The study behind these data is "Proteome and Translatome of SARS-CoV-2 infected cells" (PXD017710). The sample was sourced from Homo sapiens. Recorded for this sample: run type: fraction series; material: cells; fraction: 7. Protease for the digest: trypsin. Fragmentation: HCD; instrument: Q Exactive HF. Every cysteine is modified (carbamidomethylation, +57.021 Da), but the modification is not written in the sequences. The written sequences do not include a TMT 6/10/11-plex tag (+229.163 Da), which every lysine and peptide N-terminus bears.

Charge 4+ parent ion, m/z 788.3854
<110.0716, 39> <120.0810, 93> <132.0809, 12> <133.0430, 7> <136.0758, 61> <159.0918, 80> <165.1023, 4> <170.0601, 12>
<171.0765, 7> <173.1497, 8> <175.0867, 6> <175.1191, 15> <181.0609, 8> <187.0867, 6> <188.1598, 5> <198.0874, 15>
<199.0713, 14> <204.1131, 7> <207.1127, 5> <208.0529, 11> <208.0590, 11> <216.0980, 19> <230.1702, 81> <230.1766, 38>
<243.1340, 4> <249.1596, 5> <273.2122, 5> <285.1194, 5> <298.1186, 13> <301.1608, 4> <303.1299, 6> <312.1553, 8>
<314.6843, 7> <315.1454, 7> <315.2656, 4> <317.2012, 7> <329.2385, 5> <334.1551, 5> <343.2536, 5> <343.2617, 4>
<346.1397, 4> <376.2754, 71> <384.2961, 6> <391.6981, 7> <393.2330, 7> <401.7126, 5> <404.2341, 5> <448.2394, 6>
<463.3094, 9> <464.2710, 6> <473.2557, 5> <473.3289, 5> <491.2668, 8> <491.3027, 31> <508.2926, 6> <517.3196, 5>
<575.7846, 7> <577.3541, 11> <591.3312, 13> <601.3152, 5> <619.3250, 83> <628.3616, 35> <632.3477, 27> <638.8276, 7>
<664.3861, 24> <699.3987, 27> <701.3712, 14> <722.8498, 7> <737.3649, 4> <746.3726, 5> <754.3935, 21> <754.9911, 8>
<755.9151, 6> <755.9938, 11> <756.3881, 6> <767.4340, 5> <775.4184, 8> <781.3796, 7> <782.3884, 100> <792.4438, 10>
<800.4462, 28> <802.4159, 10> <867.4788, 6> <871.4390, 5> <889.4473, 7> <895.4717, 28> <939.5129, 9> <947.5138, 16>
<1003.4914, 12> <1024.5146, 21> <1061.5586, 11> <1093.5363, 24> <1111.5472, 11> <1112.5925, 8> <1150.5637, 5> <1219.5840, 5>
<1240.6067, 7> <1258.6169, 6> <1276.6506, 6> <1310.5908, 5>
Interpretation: SSSQYIESFWQSSQSQNFTAHDK (99%)
Precursor mass error: +0.9 ppm
Measured neutral mass: 3149.512 Da
Peaks accounted for: {"b5": 782.3884, "imm(F)": 120.0810, "b4": 619.3250, "tag ion": 230.1702, "imm(W)": 159.0918, "y1": 376.2754, "imm(Y)": 136.0758, "imm(H)": 110.0716, "y3": 628.3616, "y2": 491.3027, "y5": 800.4462, "b6": 895.4717, "y4": 699.3987, "b8-H2O": 1093.5363, "b7": 1024.5146, "a5": 754.3935, "int. SQ": 216.0980, "y6": 947.5138, "int. SQ-H2O": 198.0874, "a4": 591.3312, "b8": 1111.5472, "y7": 1061.5586, "b3": 491.2668, "y12-NH3++": 781.3796, "y3++": 314.6843, "b1": 317.2012, "y9++": 638.8276, "int. WQ": 315.1454, "b9-H2O": 1240.6067, "b9": 1258.6169, "y9": 1276.6506, "int. SSQ": 303.1299, "a6": 867.4788, "int. SSQ-H2O": 285.1194, "y11++": 746.3726, "int. FW": 334.1551, "b2": 404.2341, "b4-H2O": 601.3152, "b3-H2O": 473.2557, "int. IE": 243.1340, "y11-H2O++": 737.3649}